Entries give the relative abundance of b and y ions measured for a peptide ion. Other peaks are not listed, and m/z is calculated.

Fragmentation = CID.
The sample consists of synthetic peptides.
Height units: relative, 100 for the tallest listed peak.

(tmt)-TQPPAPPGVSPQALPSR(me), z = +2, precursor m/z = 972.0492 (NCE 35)
```text
#1 331.218,"11" (b1)
#2 373.219,"7" (y3)
#3 459.276,"61" (b2)
#4 486.303,"2" (y4)
#5 556.329,"6" (b3)
#6 557.341,"4" (y5)
#7 561.817,"2" (y11 2+)
#8 610.343,"17" (y12 2+)
#9 645.862,"1" (y13 2+)
#10 653.382,"4" (b4)
#11 685.399,"2" (y6)
#12 694.388,"2" (y14 2+)
#13 724.419,"65" (b5)
#14 742.915,"100" (y15 2+)
#15 782.452,"12" (y7)
#16 821.472,"2" (b6)
#17 869.484,"15" (y8)
#18 918.525,"1" (b7)
#19 1025.574,"8" (y10)
#20 1074.615,"11" (b9)
#21 1122.627,"13" (y11)
#22 1161.646,"12" (b10)
#23 1219.679,"89" (y12)
#24 1290.716,"9" (y13)
#25 1386.758,"2" (b12)
#26 1387.769,"20" (y14)
#27 1457.795,"3" (b13)
#28 1484.822,"87" (y15)
#29 1570.879,"11" (b14)
#30 1612.881,"3" (y16)
#31 1754.964,"2" (b16)
```

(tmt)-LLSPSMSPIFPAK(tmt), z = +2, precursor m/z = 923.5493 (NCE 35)
```text
#1 343.254,"24" (b1)
#2 376.276,"21" (y1)
#3 447.313,"3" (y2)
#4 456.338,"34" (b2)
#5 543.370,"55" (b3)
#6 544.366,"95" (y3)
#7 652.368,"2" (y10 2+)
#8 691.434,"41" (y4)
#9 727.455,"13" (b5)
#10 804.518,"4" (y5)
#11 858.496,"22" (b6)
#12 901.571,"41" (y6)
#13 945.528,"43" (b7)
#14 988.603,"26" (y7)
#15 1042.580,"2" (b8)
#16 1119.643,"8" (y8)
#17 1155.665,"28" (b9)
#18 1206.675,"6" (y9)
#19 1302.733,"50" (b10)
#20 1303.728,"100" (y10)
#21 1390.760,"29" (y11)
#22 1470.823,"7" (b12)
#23 1503.844,"16" (y12)
```

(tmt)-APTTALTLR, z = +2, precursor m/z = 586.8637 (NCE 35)
```text
#1 175.119,"4" (y1)
#2 288.203,"2" (y2)
#3 301.207,"43" (b1)
#4 389.251,"1" (y3)
#5 398.260,"1" (b2)
#6 436.764,"1" (y8 2+)
#7 499.308,"3" (b3)
#8 502.335,"2" (y4)
#9 573.372,"3" (y5)
#10 600.355,"5" (b4)
#11 671.393,"20" (b5)
#12 674.420,"4" (y6)
#13 775.467,"3" (y7)
#14 784.477,"18" (b6)
#15 872.520,"100" (y8)
#16 885.524,"15" (b7)
#17 998.608,"8" (b8)
```

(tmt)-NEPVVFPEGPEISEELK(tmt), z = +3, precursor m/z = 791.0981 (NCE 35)
```text
#1 344.213,"3" (b1)
#2 374.226,"1" (y4 2+)
#3 376.276,"23" (y1)
#4 417.742,"1" (y5 2+)
#5 473.256,"4" (b2)
#6 474.284,"4" (y6 2+)
#7 489.360,"16" (y2)
#8 587.332,"31" (y8 2+)
#9 615.843,"21" (y9 2+)
#10 618.402,"16" (y3)
#11 669.377,"14" (b4)
#12 728.890,"96" (y11 2+)
#13 747.445,"46" (y4)
#14 768.445,"64" (b5)
#15 802.424,"20" (y12 2+)
#16 834.477,"45" (y5)
#17 851.959,"6" (y13 2+)
#18 915.514,"100" (b6)
#19 947.561,"6" (y6)
#20 950.019,"6" (y15 2+)
#21 1076.604,"1" (y7)
#22 1141.609,"15" (b8)
#23 1173.656,"9" (y8)
#24 1198.631,"12" (b9)
#25 1230.678,"3" (y9)
#26 1424.726,"5" (b11)
#27 1456.773,"2" (y11)
```

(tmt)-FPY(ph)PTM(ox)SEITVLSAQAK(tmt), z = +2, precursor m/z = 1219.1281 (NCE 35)
```text
#1 376.276,"28" (y1)
#2 377.239,"87" (b1)
#3 447.313,"25" (y2)
#4 474.291,"5" (b2)
#5 523.824,"3" (y8 2+)
#6 575.371,"25" (y3)
#7 644.887,"3" (y10 2+)
#8 646.409,"27" (y4)
#9 688.403,"3" (y11 2+)
#10 717.321,"30" (b3)
#11 733.441,"67" (y5)
#12 761.921,"2" (y12 2+)
#13 812.445,"3" (y13 2+)
#14 814.374,"2" (b4)
#15 846.525,"100" (y6)
#16 860.971,"12" (y14 2+)
#17 915.422,"7" (b5)
#18 945.593,"37" (y7)
#19 982.486,"25" (y15 2+)
#20 1046.641,"62" (y8)
#21 1062.457,"8" (b6)
#22 1149.489,"12" (b7)
#23 1159.725,"45" (y9)
#24 1278.531,"10" (b8)
#25 1288.767,"15" (y10)
#26 1375.799,"23" (y11)
#27 1391.616,"22" (b9)
#28 1522.835,"8" (y12)
#29 1591.732,"8" (b11)
#30 1623.882,"2" (y13)
#31 1704.816,"30" (b12)
#32 1720.935,"38" (y14)
#33 1791.848,"2" (b13)
#34 1862.885,"2" (b14)
#35 1963.965,"18" (y15)
#36 1990.943,"8" (b15)
```

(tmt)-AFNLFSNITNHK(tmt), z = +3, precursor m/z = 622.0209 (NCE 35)
```text
#1 188.642,"1" (y1 2+)
#2 257.171,"26" (y2 2+)
#3 301.207,"5" (b1)
#4 314.192,"12" (y3 2+)
#5 364.716,"24" (y4 2+)
#6 376.276,"78" (y1)
#7 421.258,"12" (y5 2+)
#8 448.276,"4" (b2)
#9 478.280,"11" (y6 2+)
#10 513.335,"85" (y2)
#11 521.796,"17" (y7 2+)
#12 562.319,"29" (b3)
#13 595.330,"11" (y8 2+)
#14 627.378,"30" (y3)
#15 651.872,"3" (y9 2+)
#16 675.403,"98" (b4)
#17 708.893,"4" (y10 2+)
#18 728.425,"100" (y4)
#19 744.893,"32" (b11 2+)
#20 782.428,"8" (y11 2+)
#21 822.471,"47" (b5)
#22 841.509,"8" (y5)
#23 909.503,"22" (b6)
#24 955.552,"5" (y6)
#25 1023.546,"54" (b7)
#26 1042.584,"8" (y7)
#27 1136.630,"19" (b8)
#28 1189.653,"1" (y8)
#29 1237.678,"8" (b9)
#30 1351.721,"7" (b10)
```

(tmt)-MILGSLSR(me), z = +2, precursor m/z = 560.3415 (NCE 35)
```text
#1 189.135,"22" (y1)
#2 276.167,"1" (y2)
#3 323.698,"1" (y6 2+)
#4 361.211,"68" (b1)
#5 389.251,"4" (y3)
#6 474.295,"66" (b2)
#7 476.283,"8" (y4)
#8 533.304,"59" (y5)
#9 587.379,"45" (b3)
#10 644.400,"23" (b4)
#11 646.388,"75" (y6)
#12 731.432,"50" (b5)
#13 759.472,"100" (y7)
#14 844.516,"45" (b6)
#15 931.548,"72" (b7)
```

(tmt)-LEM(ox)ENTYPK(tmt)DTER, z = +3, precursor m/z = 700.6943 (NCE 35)
```text
#1 343.254,"5" (b1)
#2 405.209,"57" (y3)
#3 439.251,"1" (y5 2+)
#4 472.297,"10" (b2)
#5 487.777,"16" (y6 2+)
#6 520.236,"3" (y4)
#7 569.309,"11" (y7 2+)
#8 619.332,"7" (b3)
#9 676.854,"33" (y9 2+)
#10 741.375,"4" (y10 2+)
#11 748.375,"9" (b4)
#12 790.923,"3" (b9 2+)
#13 814.893,"9" (y11 2+)
#14 848.437,"100" (b10 2+)
#15 862.418,"5" (b5)
#16 879.414,"6" (y12 2+)
#17 898.961,"6" (b11 2+)
#18 963.465,"28" (b6)
#19 974.547,"18" (y6)
#20 1126.529,"3" (b7)
```

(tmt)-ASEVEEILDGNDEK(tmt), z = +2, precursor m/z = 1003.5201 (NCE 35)
```text
#1 301.207,"2" (b1)
#2 376.276,"11" (y1)
#3 388.239,"3" (b2)
#4 505.318,"37" (y2)
#5 517.282,"19" (b3)
#6 616.350,"13" (b4)
#7 620.345,"5" (y3)
#8 734.388,"3" (y4)
#9 745.393,"20" (b5)
#10 791.410,"100" (y5)
#11 874.436,"40" (b6)
#12 906.437,"21" (y6)
#13 987.520,"25" (b7)
#14 1019.521,"20" (y7)
#15 1100.604,"17" (b8)
#16 1132.605,"13" (y8)
#17 1215.631,"82" (b9)
#18 1261.647,"12" (y9)
#19 1272.652,"3" (b10)
#20 1386.695,"3" (b11)
#21 1390.690,"10" (y10)
#22 1489.758,"8" (y11)
#23 1501.722,"21" (b12)
#24 1618.801,"1" (y12)
#25 1630.765,"5" (b13)
#26 1705.833,"5" (y13)
```

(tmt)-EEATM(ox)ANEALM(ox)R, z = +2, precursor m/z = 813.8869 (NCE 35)
```text
#1 359.213,"33" (b1)
#2 410.703,"1" (y7 2+)
#3 435.238,"8" (y3)
#4 488.255,"84" (b2)
#5 506.276,"56" (y4)
#6 559.292,"41" (b3)
#7 635.318,"15" (y5)
#8 660.340,"25" (b4)
#9 807.376,"8" (b5)
#10 820.398,"9" (y7)
#11 878.413,"19" (b6)
#12 967.434,"12" (y8)
#13 992.456,"20" (b7)
#14 1068.481,"28" (y9)
#15 1121.498,"100" (b8)
#16 1139.518,"55" (y10)
#17 1192.535,"29" (b9)
#18 1268.561,"24" (y11)
#19 1305.619,"29" (b10)
#20 1452.655,"19" (b11)
```

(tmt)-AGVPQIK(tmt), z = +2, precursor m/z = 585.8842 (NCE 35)
```text
#1 301.207,"5" (b1)
#2 358.229,"21" (b2)
#3 376.276,"16" (y1)
#4 457.297,"62" (b3)
#5 489.360,"9" (y2)
#6 554.350,"3" (b4)
#7 617.418,"3" (y3)
#8 682.409,"7" (b5)
#9 714.471,"100" (y4)
#10 795.493,"9" (b6)
#11 813.540,"3" (y5)
#12 870.561,"8" (y6)
```

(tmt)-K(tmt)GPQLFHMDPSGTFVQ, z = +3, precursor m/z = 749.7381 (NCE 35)
```text
#1 246.145,"5" (y2)
#2 491.826,"2" (b5 2+)
#3 551.282,"2" (y5)
#4 565.360,"7" (b6 2+)
#5 633.890,"12" (b7 2+)
#6 644.450,"9" (b2)
#7 699.410,"14" (b8 2+)
#8 735.367,"21" (y7)
#9 756.924,"100" (b9 2+)
#10 848.966,"7" (b11 2+)
#11 850.394,"2" (y8)
#12 869.561,"2" (b4)
#13 877.477,"12" (b12 2+)
#14 928.000,"23" (b13 2+)
#15 982.645,"2" (b5)
#16 1001.535,"70" (b14 2+)
#17 1051.069,"88" (b15 2+)
#18 1129.713,"2" (b6)
```

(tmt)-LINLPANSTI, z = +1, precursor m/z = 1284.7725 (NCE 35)
```text
#1 456.338,"13" (b2)
#2 570.381,"56" (b3)
#3 602.314,"15" (y6)
#4 683.465,"100" (b4)
#5 715.398,"5" (y7)
#6 780.518,"5" (b5)
#7 829.441,"2" (y8)
#8 851.555,"15" (b6)
#9 942.525,"2" (y9)
#10 965.598,"28" (b7)
#11 1052.630,"25" (b8)
#12 1153.678,"28" (b9)
```

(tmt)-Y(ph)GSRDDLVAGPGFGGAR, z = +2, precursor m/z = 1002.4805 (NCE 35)
```text
#1 360.199,"4" (y4)
#2 473.200,"4" (b1)
#3 507.267,"4" (y5)
#4 530.221,"2" (b2)
#5 564.289,"2" (y6)
#6 617.253,"1" (b3)
#7 643.803,"4" (b9 2+)
#8 661.342,"21" (y7)
#9 694.357,"2" (y14 2+)
#10 718.363,"48" (y8)
#11 720.840,"1" (b11 2+)
#12 737.873,"2" (y15 2+)
#13 749.350,"2" (b12 2+)
#14 766.384,"5" (y16 2+)
#15 773.354,"12" (b4)
#16 789.400,"47" (y9)
#17 822.885,"2" (b13 2+)
#18 851.395,"3" (b14 2+)
#19 879.906,"4" (b15 2+)
#20 888.469,"100" (y10)
#21 915.425,"8" (b16 2+)
#22 1003.408,"2" (b6)
#23 1116.492,"2" (b7)
#24 1116.580,"90" (y12)
#25 1215.561,"32" (b8)
#26 1231.607,"11" (y13)
#27 1286.598,"34" (b9)
#28 1343.619,"13" (b10)
#29 1440.672,"2" (b11)
#30 1474.740,"1" (y15)
#31 1497.694,"2" (b12)
#32 1531.761,"3" (y16)
#33 1644.762,"7" (b13)
#34 1701.784,"2" (b14)
#35 1758.805,"3" (b15)
#36 1829.842,"6" (b16)
```